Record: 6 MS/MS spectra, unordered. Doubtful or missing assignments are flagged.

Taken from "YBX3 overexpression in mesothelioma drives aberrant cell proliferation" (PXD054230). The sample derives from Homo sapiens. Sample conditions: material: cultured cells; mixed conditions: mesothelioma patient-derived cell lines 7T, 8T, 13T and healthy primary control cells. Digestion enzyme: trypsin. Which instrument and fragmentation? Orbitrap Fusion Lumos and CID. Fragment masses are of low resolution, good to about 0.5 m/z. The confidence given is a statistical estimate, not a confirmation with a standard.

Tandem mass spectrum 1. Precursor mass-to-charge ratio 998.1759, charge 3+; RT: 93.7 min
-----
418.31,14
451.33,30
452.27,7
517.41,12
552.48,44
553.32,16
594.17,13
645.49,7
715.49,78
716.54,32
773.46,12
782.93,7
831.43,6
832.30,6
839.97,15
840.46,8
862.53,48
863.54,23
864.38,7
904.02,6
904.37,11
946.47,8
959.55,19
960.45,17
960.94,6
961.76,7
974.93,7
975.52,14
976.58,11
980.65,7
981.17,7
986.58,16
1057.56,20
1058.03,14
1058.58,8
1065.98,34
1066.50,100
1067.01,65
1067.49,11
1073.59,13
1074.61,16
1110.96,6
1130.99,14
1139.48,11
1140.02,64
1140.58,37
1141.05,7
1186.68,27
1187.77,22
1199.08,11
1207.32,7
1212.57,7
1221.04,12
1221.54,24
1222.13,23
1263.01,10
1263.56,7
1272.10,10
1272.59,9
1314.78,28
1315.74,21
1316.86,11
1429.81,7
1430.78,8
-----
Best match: [+304.2071]-IVQQWNLQDN[+0.9840]DDDQLFYTK[+304.2071] - leaning, 75% or [+304.2071]-IVQQWNLQDNDDDQ[+0.9840]LFYTK[+304.2071] - doubtful, 10%
The site of the modification is ambiguous.
From protein: Procollagen-lysine,2-oxoglutarate 5-dioxygenase 2 (PLOD2, O00469); Residues: 179-197; Precursor neutral mass: 2991.506 Da
Ions assigned for the first candidate:
y1	451.33
y2	552.48
y3	715.49
y4	862.53
y5	975.52
y11++	839.97
y12++	904.37
y13++	960.94
b1	418.31
b2	517.41
b3	645.49
b4	773.46
b5	959.55
b6	1073.59
b7	1186.68
b8	1314.78
b9	1429.81
b15++	1066.50
b16++	1140.02
b17++	1221.54
b18++	1272.10
y9-H2O	1430.78
y1 isotope	452.27
y2 isotope	553.32
y3 isotope	716.54
y4 isotope	863.54
b7 isotope	1187.77

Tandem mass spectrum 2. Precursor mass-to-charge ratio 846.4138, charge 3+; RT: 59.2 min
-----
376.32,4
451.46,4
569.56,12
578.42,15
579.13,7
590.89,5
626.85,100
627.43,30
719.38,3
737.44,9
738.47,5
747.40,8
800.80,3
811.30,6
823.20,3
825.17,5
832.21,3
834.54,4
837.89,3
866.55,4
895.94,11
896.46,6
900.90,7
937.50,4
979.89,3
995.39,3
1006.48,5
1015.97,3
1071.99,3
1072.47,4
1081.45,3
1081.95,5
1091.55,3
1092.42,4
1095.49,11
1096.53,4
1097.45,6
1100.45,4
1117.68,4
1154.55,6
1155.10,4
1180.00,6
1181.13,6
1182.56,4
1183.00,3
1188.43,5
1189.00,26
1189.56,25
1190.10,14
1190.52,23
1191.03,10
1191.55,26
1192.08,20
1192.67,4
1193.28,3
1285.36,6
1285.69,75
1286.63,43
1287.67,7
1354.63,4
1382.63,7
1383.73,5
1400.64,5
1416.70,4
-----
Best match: [+304.2071]-AAGNESFRN[+0.9840]GQYAEASALYGR - confident, 98%
Elemental formula: C103[13C]7H166N30[15N]2O37; Mass error: -2.8 ppm; Bond coverage: 10 of 20; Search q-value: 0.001; From protein: Mitochondrial import receptor subunit TOM34 (TOMM34, Q15785); Residues: 14-34; Precursor neutral mass: 2536.220 Da; Residues whose order the peaks leave open: A2-E5, F7-R8, G10-Q11, A15-L18, Y19-R21
Ions assigned:
y7	737.44
y8	866.55
y9	937.50
y10	1100.45
y12	1285.69
y13	1400.64
y16++	895.94
y20++	1081.45
b1	376.32
b5	747.40
b6	834.54
b8++	569.56
b9++	626.85
b14++	900.90
b18++	1071.99
y7 isotope	738.47
y12 isotope	1286.63

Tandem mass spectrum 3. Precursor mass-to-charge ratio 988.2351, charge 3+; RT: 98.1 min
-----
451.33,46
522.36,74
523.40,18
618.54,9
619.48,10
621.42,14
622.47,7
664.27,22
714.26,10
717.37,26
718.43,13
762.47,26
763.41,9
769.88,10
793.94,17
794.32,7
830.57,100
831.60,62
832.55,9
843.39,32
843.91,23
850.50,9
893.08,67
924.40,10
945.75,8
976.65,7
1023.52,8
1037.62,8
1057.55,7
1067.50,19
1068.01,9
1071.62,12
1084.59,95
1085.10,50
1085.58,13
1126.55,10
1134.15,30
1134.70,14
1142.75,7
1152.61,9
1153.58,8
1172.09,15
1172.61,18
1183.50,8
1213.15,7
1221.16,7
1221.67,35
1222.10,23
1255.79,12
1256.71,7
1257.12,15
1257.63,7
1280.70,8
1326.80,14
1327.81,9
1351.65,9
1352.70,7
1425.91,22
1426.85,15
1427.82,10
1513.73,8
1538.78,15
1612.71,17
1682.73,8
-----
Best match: [+304.2071]-SLLVIPNTLAVN[+0.9840]AAQDSTDLVAK[+304.2071] - leaning, 75% or [+304.2071]-SLLVIPN[+0.9840]TLAVNAAQDSTDLVAK[+304.2071] - doubtful, 10%
The site of the modification is ambiguous.
Precursor neutral mass: 2961.683 Da
Ions assigned for the first candidate:
y1	451.33
y2	522.36
y3	621.42
y7	1037.62
y8	1152.61
y9	1280.70
y10	1351.65
y12++	769.88
y18++	1067.50
b3	618.54
b5	830.57
b8	1142.75
b9	1255.79
b10	1326.80
b11	1425.91
b18++	1057.55
b20++	1172.09
b21++	1221.67
b22++	1257.12
y8-H2O	1134.70
y2 isotope	523.40
y3 isotope	622.47
b5 isotope	831.60
y8 isotope	1153.58
b10 isotope	1327.81
y10 isotope	1352.70
b11 isotope	1426.85

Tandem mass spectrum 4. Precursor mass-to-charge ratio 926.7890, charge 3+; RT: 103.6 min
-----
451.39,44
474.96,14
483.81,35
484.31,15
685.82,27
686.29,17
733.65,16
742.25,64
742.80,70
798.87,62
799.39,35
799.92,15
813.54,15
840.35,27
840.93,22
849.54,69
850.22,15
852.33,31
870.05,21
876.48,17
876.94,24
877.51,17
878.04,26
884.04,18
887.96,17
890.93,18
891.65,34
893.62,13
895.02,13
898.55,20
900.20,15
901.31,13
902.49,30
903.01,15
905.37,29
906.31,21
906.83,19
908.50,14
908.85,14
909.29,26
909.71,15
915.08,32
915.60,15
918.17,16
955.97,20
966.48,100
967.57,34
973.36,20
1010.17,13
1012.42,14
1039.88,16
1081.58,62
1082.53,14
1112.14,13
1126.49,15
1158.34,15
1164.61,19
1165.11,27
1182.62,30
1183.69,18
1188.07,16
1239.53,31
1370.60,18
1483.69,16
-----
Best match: [+304.2071]-GLFDEEMN[+0.9840]EILTDPSDDTK[+304.2071] - fairly confident, 85%
Elemental formula: C107[13C]14H190N22[15N]4O45S; Mass error: +0.1 ppm; Bond coverage: 7 of 18; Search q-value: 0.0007; From protein: Plectin (PLEC, Q15149); Residues: 4207-4225; Precursor neutral mass: 2777.345 Da; Residues whose order the peaks leave open: G1-M7, N8-E9, P14-T18
Ions assigned:
y1	451.39
y6	966.48
y6++	483.81
y7	1081.58
y8	1182.62
b7	1126.49
b9	1370.60
b9++	685.82
b10	1483.69
b10++	742.80
b11++	798.87
b12++	849.54
b13++	906.83
b18++ or y8-H2O	1164.61
y6 isotope	967.57
y7 isotope	1082.53
y8 isotope	1183.69

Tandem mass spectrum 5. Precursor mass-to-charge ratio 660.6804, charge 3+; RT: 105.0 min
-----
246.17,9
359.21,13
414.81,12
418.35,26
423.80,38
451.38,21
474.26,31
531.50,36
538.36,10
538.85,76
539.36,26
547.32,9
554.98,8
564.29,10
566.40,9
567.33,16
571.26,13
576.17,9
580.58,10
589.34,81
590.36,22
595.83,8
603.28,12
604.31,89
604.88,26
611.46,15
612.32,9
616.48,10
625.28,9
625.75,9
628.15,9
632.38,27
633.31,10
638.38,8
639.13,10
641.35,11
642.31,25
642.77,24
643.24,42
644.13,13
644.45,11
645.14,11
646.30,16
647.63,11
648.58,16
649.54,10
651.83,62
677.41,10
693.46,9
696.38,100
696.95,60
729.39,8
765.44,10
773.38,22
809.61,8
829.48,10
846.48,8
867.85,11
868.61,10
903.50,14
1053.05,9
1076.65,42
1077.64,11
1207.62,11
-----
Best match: [+304.2071]-LLDTVDDMLAN[+0.9840]DIAR - confident, 98%
Elemental formula: C78[13C]7H143N19[15N]2O30S; Mass error: -0.6 ppm; Bond coverage: 10 of 14; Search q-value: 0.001; From protein: EH domain-containing protein 1 (EHD1, Q9H4M9); Residues: 378-392; Precursor neutral mass: 1979.019 Da; Residues whose order the peaks leave open: D3-V5, L9-A10
Ions assigned:
y2	246.17
y3	359.21
y4	474.26
y5	589.34
b1	418.35
b2	531.50
b5	846.48
b5++	423.80
b7	1076.65
b7++	538.85
b8	1207.62
b8++	604.31
b10++	696.38
b14++	903.50
y6-H2O	642.31
b4-H2O	729.39
b9-H2O++	651.83
y5 isotope	590.36
b7 isotope	1077.64

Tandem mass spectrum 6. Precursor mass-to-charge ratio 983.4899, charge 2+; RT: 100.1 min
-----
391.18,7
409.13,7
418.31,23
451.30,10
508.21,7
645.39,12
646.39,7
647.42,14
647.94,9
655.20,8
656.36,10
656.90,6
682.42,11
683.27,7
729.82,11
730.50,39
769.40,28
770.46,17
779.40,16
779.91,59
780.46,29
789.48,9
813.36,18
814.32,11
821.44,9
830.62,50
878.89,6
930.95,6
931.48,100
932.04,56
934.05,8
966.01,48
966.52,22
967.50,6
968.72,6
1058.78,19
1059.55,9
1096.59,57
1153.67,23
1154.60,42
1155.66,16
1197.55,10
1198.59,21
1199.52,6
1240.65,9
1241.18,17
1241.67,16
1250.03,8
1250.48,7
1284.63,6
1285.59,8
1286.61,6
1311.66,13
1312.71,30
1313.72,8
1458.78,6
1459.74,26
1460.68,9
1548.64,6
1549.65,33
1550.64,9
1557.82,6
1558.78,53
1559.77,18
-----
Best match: [+304.2071]-IYTSPTWSAFVTDSS - fairly confident, 90%
Elemental formula: C84[13C]7H133N17[15N]2O29; Mass error: -2.0 ppm; Bond coverage: 8 of 14; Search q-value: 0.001; From protein: Galectin-3-binding protein (LGALS3BP, Q08380); Residues: 408-422; Precursor neutral mass: 1964.965 Da; Termini: one end was not made by the enzyme; Residues whose order the peaks leave open: Y2-T3, P5-W7, T12-S15
Ions assigned:
y4	409.13
y5	508.21
y6	655.20
y8	813.36
y11	1197.55
y12	1284.63
y14	1548.64
b1	418.31
b3	682.42
b4	769.40
b7	1153.67
b8	1240.65
b9	1311.66
b10	1458.78
b11	1557.82
y4-H2O	391.18
b3 isotope	683.27
b4 isotope	770.46
y8 isotope	814.32